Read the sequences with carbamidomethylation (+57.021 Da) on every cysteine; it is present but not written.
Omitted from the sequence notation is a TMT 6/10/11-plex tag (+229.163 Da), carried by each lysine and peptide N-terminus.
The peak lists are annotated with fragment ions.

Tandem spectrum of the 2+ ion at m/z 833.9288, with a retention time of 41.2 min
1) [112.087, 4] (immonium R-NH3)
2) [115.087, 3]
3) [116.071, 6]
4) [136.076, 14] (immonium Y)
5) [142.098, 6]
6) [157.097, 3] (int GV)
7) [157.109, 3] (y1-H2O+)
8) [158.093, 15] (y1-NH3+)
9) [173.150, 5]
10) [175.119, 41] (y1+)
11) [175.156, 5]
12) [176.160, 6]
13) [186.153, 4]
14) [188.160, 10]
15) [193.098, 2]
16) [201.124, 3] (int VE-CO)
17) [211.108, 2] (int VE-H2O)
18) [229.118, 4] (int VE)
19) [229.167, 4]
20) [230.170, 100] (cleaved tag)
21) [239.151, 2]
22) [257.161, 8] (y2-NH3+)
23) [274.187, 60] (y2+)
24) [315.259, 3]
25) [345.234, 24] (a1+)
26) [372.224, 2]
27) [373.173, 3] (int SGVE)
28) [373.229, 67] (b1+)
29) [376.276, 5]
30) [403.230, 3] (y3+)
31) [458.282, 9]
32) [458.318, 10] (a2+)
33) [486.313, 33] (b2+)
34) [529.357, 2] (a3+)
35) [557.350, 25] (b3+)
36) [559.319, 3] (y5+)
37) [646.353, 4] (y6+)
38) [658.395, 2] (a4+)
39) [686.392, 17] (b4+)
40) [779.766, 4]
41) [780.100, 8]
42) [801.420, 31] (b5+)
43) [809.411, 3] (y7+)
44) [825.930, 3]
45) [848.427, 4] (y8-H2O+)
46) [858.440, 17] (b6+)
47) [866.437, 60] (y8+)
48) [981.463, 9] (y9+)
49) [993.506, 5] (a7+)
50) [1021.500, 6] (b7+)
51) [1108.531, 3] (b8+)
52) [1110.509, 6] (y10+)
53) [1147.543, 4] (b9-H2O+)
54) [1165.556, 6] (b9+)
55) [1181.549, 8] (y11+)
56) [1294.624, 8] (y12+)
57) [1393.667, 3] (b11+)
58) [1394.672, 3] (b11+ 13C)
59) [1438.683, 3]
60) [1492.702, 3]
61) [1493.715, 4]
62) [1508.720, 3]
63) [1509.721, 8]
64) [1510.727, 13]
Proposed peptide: E(me)LAEDGYSGVEVR
Match probability: 0.90
Chemical formula: C69[13C]4H116N17[15N]O26
Matched intensity: 84%
Cleavages seen: 12 of 12
Species: Mus musculus

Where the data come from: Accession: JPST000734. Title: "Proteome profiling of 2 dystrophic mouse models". Organism(s): Mus musculus. Sample conditions: strain: C57BL/6 background; material: tibialis anterior muscle; health: mixed: healthy and Duchenne muscular dystrophy models; multiplexed genotypes: wild type, mdx, mdx52 (3 mice each); fraction: IEF fraction 23. Enzyme used for proteolysis: trypsin. Mass spectrometer: Q Exactive. Fragmentation method: HCD.